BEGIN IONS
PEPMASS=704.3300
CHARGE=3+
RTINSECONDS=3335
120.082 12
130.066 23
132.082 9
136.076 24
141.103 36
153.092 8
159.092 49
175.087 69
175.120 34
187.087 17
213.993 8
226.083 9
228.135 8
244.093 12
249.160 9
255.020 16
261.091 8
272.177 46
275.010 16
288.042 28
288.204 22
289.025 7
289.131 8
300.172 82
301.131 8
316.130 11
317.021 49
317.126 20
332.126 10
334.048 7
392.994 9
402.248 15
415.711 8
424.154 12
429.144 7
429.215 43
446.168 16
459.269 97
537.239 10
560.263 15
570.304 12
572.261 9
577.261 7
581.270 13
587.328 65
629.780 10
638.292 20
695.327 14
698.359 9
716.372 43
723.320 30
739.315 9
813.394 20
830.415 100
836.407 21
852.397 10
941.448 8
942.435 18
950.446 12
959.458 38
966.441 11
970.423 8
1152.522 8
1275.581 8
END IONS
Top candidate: LWEMYINW(ox)ENEQGNLR (85%); else LWEM(ox)YINWENEQGNLR (10%)
Mods: oxidation on W8; Molecular formula: C94H135N25O29S; Theoretical neutral mass: 2109.9578 Da; Explained intensity: 71%; Stretches of unproven order: L1-W2, M4-Y5
Peak labels, assuming the first: 136.076: imm(Y), 159.092: imm(W), 175.120: y1, 226.083: internal EN-18, 228.135: internal IN, 244.093: internal EN, 261.091: internal EM, 272.177: a2, 288.204: y2, 289.131: internal NW(ox)-28, 300.172: b2, 316.130: internal WE, 317.126: internal NW(ox), 332.126: internal W(ox)E, 402.248: y3, 415.711: y7^2+, 424.154: internal EMY, 429.215: b3, 446.168: internal NW(ox)E, 459.269: y4, 537.239: internal EMYI, 570.304: y5-17, 572.261: y9-18^2+, 581.270: y9^2+, 587.328: y5, 629.780: y10-17^2+, 638.292: y10^2+, 695.327: a5, 698.359: y6-18, 716.372: y6, 723.320: b5, 813.394: y7-17, 830.415: y7, 836.407: b6, 941.448: y8-18, 942.435: y8-17, 950.446: b7, 959.458: y8, 1152.522: b8, 1275.581: y10

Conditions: Sample organism: Homo sapiens. Peptides were produced with trypsin as the protease. Dissociation method: HCD.